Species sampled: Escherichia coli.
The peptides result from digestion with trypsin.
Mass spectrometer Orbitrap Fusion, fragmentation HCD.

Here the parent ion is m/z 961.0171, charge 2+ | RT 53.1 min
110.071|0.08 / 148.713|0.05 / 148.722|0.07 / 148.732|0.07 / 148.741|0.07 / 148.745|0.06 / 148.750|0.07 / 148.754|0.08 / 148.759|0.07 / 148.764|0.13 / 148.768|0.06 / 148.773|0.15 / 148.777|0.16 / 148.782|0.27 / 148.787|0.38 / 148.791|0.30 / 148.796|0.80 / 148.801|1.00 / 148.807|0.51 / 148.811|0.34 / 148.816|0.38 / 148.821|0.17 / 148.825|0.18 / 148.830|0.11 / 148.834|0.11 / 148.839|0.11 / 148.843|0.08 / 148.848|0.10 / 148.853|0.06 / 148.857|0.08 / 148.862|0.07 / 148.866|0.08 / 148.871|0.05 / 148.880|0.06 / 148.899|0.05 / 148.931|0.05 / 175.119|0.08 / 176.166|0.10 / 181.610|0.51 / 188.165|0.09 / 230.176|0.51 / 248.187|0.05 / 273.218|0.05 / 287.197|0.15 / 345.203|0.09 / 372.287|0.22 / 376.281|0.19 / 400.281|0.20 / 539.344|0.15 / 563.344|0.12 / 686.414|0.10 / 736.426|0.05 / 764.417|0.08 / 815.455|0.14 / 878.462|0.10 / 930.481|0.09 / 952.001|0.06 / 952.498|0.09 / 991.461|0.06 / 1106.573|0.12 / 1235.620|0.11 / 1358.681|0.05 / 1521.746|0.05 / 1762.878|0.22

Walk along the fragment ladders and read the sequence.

In neutral form, the 2+ precursor at m/z 961.0171 has a mass of 1920.020 Da.

y series, C-terminal end first, starting from the mass of water plus a proton (19.018):
y1 376.281: +357.263 = K(+229.16)
y2 539.344: +163.063 = Y
y3 686.414: +147.070 = F
y4 815.455: +129.041 = E
y5 930.481: +115.026 = D
y? 1358.681: +428.200 = a gap of unknown composition
y? 1521.746: +163.065 = Y
MH+ minus the last y ion: 399.28 = a mass that would fit A + V, or G + L/I, after taking off the terminal +229.16

b series, reading in from the N-terminus, initial value a proton (1.007):
b1 287.197: +286.190 = G with the terminal +229.16
b2 400.281: +113.084 = L/I
b3 563.344: +163.063 = Y
b5 764.417: +201.073 = a mass that would fit N + S
b6 878.462: +114.045 = N
b8 1106.573: +228.111 = a mass that would fit D + L/I, or E + V, or M + P
b9 1235.620: +129.047 = E
Last b ion to MH+ minus water: 667.40 = a gap of unknown composition

Joining the ladders at b 878.462 and y 930.481: 113.09 = L/I

Putting the steps together: [TMT6plex]-GLY[gap 201.073]NLDEFYK[TMT6plex]. This is not a full sequence. Read L as L or I.

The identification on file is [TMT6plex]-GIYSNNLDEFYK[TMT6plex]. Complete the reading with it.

201.073 = SN (calculated 201.075)
Its calculated mass is 1920.003 Da, and the precursor gives 1920.020.

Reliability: almost certain, 99%
Peaks accounted for: 372.287 [a2]; 400.281 [b2]; 376.281 [y1]; 287.197 [b1]; 539.344 [y2]; 815.455 [y4]; 1106.573 [b8]; 563.344 [b3]; 1235.620 [b9]; 878.462 [b6]; 686.414 [y3]; 952.498 [prec-NH3^2]; 930.481 [y5]; 764.417 [b5]; 952.001 [prec-H2O^2]; 1521.746 [y10]; 736.426 [a5]; 1358.681 [y9]